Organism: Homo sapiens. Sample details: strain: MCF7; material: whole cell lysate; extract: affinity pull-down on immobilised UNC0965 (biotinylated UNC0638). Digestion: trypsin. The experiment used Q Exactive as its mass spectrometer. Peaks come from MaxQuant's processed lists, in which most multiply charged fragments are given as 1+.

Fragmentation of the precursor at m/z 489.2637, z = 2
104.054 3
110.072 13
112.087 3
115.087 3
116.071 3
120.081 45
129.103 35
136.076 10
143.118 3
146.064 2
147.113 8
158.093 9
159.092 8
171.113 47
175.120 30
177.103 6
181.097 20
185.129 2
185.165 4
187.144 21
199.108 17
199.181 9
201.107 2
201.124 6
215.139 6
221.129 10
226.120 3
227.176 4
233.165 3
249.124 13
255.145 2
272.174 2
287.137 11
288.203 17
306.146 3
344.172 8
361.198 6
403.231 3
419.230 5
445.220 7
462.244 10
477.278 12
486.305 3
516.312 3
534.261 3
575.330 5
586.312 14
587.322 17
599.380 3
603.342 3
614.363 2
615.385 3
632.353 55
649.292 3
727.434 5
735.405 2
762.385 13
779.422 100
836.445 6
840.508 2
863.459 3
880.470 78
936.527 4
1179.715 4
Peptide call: PTFGITWR (0.99)
Precursor mass error: -0.2 ppm
Matched intensity: 66%
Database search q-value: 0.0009
Protein match: Nucleosome-remodeling factor subunit BPTF (BPTF, Q12830)
Protein positions: 1887-1894
Stretches of unproven order: none
Fragment assignments:
ion	m/z
Imm-R-NH3	112.087
Imm-F	120.081
y1-NH3	158.093
Imm-W	159.092
a2	171.113
y1	175.120
b2-H2O	181.097
int. IT-CO	187.144
b2	199.108
int. IT	215.139
int. TF-CO	221.129
int. TF	249.124
int. TFG	306.146
y2-NH3	344.172
y2	361.198
int. TFGI	419.230
y3-NH3	445.220
y3	462.244
y4	575.330
y5	632.353
y6	779.422
y7	880.470